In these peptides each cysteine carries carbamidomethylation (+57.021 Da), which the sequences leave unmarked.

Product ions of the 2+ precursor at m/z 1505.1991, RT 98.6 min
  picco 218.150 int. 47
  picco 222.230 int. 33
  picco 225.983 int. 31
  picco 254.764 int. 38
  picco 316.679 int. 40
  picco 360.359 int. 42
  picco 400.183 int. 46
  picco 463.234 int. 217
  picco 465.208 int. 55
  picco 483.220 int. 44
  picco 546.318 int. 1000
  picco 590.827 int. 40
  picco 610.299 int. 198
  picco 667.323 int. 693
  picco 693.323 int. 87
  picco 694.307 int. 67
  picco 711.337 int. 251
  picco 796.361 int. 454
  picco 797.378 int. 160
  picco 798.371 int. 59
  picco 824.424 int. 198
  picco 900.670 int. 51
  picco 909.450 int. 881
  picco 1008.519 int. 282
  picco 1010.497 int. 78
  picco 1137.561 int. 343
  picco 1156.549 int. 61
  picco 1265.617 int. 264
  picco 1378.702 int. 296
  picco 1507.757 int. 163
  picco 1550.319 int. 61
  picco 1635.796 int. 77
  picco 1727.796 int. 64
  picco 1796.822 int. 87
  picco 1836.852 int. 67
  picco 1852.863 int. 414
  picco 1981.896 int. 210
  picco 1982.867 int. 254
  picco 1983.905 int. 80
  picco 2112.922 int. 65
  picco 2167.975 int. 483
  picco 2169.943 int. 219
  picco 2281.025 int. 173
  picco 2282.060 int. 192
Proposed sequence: LDLN[+0.9840]GNTLGEEGCEQLQEVLEGFNMAK
Match probability: 75%
Lower-ranked matches: LDLNGN[+0.9840]TLGEEGCEQLQEVLEGFNMAK, 10%; LDLNGNTLGEEGCEQLQEVLEGFNMAK picked at isotope +1, 10%
From protein: Ran GTPase-activating protein 1 (RANGAP1, P46060)
Position in protein: 326-352
Protein's organism: Homo sapiens
Measured neutral mass: 3008.384 Da
Fragment assignments under the best match: 218.150 y2 | 463.234 y4 | 610.299 y5 | 667.323 y6 | 796.361 y7 | 909.450 y8 | 1008.519 y9 | 1137.561 y10 | 1265.617 y11 | 1378.702 y12 | 1635.796 y14 | 1852.863 y16 | 1981.896 y17 | 2167.975 y19 | 711.337 b7-H2O | 400.183 int. LN[+0.9840]GN

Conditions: Taxon: Homo sapiens. The sample: strain: U2OS; treatment: untreated; time: 0 h; extract: His10-SUMO-2 conjugate purification (denaturing). Proteolysis: trypsin. The experiment used HCD for fragmentation.